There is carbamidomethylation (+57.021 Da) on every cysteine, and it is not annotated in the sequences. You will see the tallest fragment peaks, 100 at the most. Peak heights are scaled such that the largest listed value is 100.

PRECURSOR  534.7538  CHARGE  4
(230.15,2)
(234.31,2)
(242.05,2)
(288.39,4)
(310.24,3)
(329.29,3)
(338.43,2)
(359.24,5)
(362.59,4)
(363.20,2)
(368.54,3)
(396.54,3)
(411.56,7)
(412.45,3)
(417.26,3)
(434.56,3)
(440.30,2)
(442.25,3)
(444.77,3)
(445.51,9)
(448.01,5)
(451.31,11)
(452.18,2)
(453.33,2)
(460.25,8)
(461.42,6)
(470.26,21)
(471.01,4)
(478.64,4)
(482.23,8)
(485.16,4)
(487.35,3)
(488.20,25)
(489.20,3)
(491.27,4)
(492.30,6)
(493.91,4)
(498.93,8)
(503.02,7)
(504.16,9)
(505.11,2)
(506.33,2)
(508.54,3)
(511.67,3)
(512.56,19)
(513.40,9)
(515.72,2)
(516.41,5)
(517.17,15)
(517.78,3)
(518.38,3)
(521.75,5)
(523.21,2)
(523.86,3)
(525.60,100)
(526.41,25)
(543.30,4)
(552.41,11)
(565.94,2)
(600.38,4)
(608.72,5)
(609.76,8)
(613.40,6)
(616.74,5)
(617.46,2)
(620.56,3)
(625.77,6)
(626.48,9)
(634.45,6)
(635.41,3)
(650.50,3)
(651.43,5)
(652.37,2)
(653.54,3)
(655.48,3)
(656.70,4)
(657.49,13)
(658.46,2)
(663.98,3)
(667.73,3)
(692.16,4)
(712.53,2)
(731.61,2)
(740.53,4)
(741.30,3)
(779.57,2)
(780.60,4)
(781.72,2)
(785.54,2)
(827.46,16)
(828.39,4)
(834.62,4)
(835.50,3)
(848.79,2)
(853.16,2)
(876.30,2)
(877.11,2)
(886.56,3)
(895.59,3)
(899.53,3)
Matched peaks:
y5: 657.49
y7: 886.56
y8 2+: 517.17
b8 2+: 460.25
b10 2+: 552.41
b12 3+ or b8-H2O 2+: 451.31
y5 13C: 658.46
Peptide: HGHNETDQPSFTQPLMYK[Label:13C(6)], 0.98
Modifications: a heavy SILAC label on K18; Theoretical neutral mass: 2134.9838 Da; Share of listed intensity explained: 11%; Backbone bonds with an ion: 4 of 17; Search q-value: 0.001; Protein match: 2-oxoglutarate dehydrogenase, mitochondrial (KGD1, P20967); Location: 506-523; Observed mass: 2134.986 Da; Stretches of unproven order: H1-Q8, P9-S10, T12-Q13, P14-K18

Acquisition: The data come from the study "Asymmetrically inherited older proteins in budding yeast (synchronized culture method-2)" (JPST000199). The origin of the sample is Saccharomyces cerevisiae. Experimental condition: run type: fraction series; material: daughter cells; time: one synchronized cell cycle from virgin G1 cells; fraction: 11. The protease used was trypsin. Measured on LTQ Orbitrap. Fragment tolerance: 0.5 m/z.